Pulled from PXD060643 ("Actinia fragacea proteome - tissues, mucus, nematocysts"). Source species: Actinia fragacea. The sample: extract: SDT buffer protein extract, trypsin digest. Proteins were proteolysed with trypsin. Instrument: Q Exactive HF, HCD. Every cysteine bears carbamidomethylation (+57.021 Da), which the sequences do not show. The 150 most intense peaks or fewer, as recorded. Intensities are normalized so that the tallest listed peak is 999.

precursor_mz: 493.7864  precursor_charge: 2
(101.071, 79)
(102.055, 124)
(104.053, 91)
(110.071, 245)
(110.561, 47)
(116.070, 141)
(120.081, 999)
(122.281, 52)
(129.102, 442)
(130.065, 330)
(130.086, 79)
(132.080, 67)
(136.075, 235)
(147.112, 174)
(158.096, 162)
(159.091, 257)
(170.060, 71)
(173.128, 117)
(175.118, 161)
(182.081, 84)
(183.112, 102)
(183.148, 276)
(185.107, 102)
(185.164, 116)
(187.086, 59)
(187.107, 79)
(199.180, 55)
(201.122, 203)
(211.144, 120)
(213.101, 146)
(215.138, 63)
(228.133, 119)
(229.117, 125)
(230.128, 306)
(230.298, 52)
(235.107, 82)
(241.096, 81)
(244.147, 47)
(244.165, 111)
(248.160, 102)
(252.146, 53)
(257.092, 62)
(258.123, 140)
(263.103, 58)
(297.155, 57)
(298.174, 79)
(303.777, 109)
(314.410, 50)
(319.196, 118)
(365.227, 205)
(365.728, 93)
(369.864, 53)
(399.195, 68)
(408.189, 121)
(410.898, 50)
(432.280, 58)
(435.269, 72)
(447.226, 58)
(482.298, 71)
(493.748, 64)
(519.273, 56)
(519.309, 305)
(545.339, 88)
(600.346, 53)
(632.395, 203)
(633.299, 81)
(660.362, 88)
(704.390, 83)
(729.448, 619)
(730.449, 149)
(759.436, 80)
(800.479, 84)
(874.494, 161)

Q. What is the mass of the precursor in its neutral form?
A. Taking the proton mass 1.00728 off the m/z and then multiplying by 2 gives 985.558 Da.

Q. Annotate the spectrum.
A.
ion	m/z
y1	147.112
y2	248.160
y3	319.196
y4	432.280
y5	519.309
y6	632.395
y7	729.448
y7^2	365.227
y8	800.479
b2	258.123
y1-H2O	129.102
y1-NH3	130.086
a2	230.128
int. PLS	298.174
int. PLSLA	482.298
imm W	159.091
y7^2+i	365.728
y7+i	730.449

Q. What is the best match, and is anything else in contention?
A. {"WAPLSLATK": 0.99}

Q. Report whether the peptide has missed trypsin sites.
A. Count: 0.

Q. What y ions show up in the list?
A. y1, y2, y3, y4, y5, y6, y7 and y8.

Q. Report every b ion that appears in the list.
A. b2.